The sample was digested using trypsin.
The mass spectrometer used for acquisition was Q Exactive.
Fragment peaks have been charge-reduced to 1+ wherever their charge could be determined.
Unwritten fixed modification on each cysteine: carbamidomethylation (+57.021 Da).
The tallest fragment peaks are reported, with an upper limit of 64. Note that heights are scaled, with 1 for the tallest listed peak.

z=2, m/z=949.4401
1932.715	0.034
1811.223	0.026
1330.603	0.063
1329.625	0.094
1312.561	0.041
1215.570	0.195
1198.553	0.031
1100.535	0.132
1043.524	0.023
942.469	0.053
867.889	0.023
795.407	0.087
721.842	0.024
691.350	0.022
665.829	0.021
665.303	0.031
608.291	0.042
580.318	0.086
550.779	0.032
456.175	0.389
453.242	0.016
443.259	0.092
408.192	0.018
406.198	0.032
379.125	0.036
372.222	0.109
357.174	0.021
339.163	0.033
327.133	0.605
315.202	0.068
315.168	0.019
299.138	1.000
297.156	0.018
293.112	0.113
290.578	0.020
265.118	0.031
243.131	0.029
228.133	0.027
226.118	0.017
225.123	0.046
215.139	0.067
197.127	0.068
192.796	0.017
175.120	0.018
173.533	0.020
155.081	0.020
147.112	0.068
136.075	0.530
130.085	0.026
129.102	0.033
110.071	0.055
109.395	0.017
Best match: YYEINN(+0.98)GTFSQHAGPAK [secure, 99%]
Mods: deamidation on N6 | Chemical formula: C85H120N22O28 | Theoretical neutral mass: 1896.8642 Da | Mass error: +0.7 ppm | Bond coverage: 13 of 16 | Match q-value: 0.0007 | Observed mass: 1896.866 Da | Stretches of unproven order: S10-Q11, P15-A16
Ions assigned: y1 = 147.112; y3 = 315.202; y4 = 372.222; y5 = 443.259; y6 = 580.318; y8 = 795.407; y9 = 942.469; y10 = 1043.524; y11 = 1100.535; y11^2 = 550.779; y12 = 1215.570; y12^2 = 608.291; y13 = 1329.625; y13^2 = 665.303; y14^2 = 721.842; b2 = 327.133; b3 = 456.175; y1-18 = 129.102; y1-17 = 130.085; y7-17 = 691.350; y12-17 = 1198.553; a2 = 299.138; internal GP = 155.081; internal EI-28 = 215.139; internal EI-18 = 225.123; internal AGP = 226.118; internal IN = 228.133; internal EI = 243.131; internal YE-28 = 265.118; internal YE = 293.112; internal AGPA = 297.156; internal EIN-18 = 339.163; internal EIN = 357.174; internal YEI = 406.198; immonium H = 110.071; immonium Y = 136.075